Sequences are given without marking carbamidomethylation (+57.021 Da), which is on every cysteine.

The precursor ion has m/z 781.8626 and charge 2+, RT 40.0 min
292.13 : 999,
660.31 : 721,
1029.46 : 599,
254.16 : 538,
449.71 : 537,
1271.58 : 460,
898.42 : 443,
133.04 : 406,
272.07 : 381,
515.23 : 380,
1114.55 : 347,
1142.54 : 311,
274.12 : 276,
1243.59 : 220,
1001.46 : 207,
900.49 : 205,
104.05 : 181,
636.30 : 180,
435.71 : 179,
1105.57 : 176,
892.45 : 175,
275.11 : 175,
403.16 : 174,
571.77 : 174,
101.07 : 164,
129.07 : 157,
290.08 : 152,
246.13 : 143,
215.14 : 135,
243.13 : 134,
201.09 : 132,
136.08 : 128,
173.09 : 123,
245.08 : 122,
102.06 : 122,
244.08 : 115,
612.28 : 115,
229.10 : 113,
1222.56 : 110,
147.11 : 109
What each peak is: y2 +CL 292.13, b2 +RP 254.16, b8 898.42, b8(2+) 449.71, b9 +M 1029.46, b9(2+) 515.23, b10 +L 1142.54, b10(2+) 571.77, b11 +E 1271.58, b11(2+) 636.30, y2-H2O 274.12, y3-H2O 403.16, a9 1001.46, a10 1114.55, a11 1243.59, int(LE-CO) 215.14, int(LE) 243.13, int(EC-H2O) 272.07, int(EC) 290.08, immonium E 102.06, immonium M 104.05, immonium C(cam) 133.04, immonium Y 136.08
Call: RPHETGGYMLECL 0.75

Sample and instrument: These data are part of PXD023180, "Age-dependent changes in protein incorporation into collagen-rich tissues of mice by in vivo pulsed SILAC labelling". Organism(s): Mus musculus. Conditions of this sample: treatment: pulsed SILAC heavy lysine diet. The peptides come from proteins digested with trypsin. Fragmented by HCD.